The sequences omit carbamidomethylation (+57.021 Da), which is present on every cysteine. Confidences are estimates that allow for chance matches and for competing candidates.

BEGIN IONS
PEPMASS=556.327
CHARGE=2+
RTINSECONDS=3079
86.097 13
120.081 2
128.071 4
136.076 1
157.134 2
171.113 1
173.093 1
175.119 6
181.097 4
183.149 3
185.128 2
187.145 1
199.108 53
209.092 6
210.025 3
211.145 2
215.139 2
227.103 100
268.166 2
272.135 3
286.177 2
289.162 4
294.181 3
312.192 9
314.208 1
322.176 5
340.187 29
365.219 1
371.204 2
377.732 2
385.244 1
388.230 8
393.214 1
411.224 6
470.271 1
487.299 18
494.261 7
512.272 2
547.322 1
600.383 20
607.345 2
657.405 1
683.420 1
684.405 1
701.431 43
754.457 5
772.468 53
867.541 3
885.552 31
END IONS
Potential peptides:
1. [Delta:H(2)C(2)]-EALATLVVNR | likely
Observed mass: 1110.639 Da
What each peak is: imm L/I (86.097), a1 (128.071), int. AL-CO (157.134), int. AT (173.093), y1 (175.119), int. AL (185.128), int. TL-CO (187.145), a2 (199.108), b2-H2O (209.092), int. TL (215.139), b2 (227.103), int. LAT-H2O (268.166), y2-NH3 (272.135), int. LAT (286.177), y2 (289.162), a3 (312.192), int. TLV (314.208), b3-H2O (322.176), b3 (340.187), y3-NH3 (371.204), y7-H2O(2+) (377.732), int. ATLV (385.244), y3 (388.230), b4-H2O (393.214), b4 (411.224), y4-NH3 (470.271), y4 (487.299), b5-H2O (494.261), b5 (512.272), precursor-H2O(2+) (547.322), y5 (600.383), b6-H2O (607.345), y6-H2O (683.420), y6-NH3 (684.405), y6 (701.431), y7-H2O (754.457), y7 (772.468), y8-H2O (867.541), y8 (885.552)

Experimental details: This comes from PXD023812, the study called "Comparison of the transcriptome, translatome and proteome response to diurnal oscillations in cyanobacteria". The sample was prepared from Synechocystis sp. PCC 6803 substr. GT-I. The sample: strain: PCC 6803 substrain GT-I; material: cells; medium: BG-11; setting: turbidostat photobioreactor, artificial day-night light regime, 7% CO2. The protease used was trypsin. Note that the data were acquired on Q Exactive HF with HCD fragmentation.